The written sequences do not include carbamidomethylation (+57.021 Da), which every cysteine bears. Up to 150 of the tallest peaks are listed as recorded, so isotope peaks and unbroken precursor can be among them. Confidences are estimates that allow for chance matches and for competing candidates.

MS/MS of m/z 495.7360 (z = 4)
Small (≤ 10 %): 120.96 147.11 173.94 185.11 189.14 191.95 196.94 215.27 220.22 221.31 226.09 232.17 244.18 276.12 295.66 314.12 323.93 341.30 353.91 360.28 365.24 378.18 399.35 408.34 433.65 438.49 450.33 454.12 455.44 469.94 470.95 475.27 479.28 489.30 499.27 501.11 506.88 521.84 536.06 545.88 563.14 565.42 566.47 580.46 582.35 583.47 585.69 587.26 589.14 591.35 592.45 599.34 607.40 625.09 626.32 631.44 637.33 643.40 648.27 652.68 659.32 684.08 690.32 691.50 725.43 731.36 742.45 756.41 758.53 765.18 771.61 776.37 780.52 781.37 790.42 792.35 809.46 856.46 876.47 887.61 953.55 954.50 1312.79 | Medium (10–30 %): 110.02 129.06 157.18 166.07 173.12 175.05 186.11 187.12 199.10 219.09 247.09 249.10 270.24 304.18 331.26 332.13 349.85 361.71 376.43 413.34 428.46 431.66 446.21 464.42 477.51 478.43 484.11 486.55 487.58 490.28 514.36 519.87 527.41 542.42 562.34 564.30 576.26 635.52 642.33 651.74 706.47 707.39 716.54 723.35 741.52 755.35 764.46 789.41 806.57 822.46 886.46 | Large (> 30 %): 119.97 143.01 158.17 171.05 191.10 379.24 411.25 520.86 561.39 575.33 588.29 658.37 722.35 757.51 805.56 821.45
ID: AFALQHEETPTGHAGEER - near certain, 99%
Molecular formula: C84H126N26O30 | Explained intensity: 19% | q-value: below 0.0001 | Neutral mass: 1978.915 Da | Residues the ladder does not order: A1-F2, A3-L4, H6-E7, E8-T9, G15-E16
Fragment annotation: 110.02 [imm H] | 119.97 [imm F] | 175.05 [y1] | 191.10 [a2] | 219.09 [b2] | 304.18 [y2] | 349.85 [y6++] | 399.35 [b7++] | 477.51 [y9++] | 490.28 [y4] | 514.36 [b9++ or b5-NH3] | 561.39 [y5] | 588.29 [y16+++] | 725.43 [y13++] | 755.35 [y7] | 756.41 [y7 isotope] | 789.41 [y14++] | 856.46 [y8] | 953.55 [y9]

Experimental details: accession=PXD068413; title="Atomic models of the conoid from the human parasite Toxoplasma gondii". The sample is from Toxoplasma gondii. The sample was digested using trypsin. The measurements were made on Orbitrap Eclipse. Fragments were measured at unit resolution, so match them within 0.5 m/z.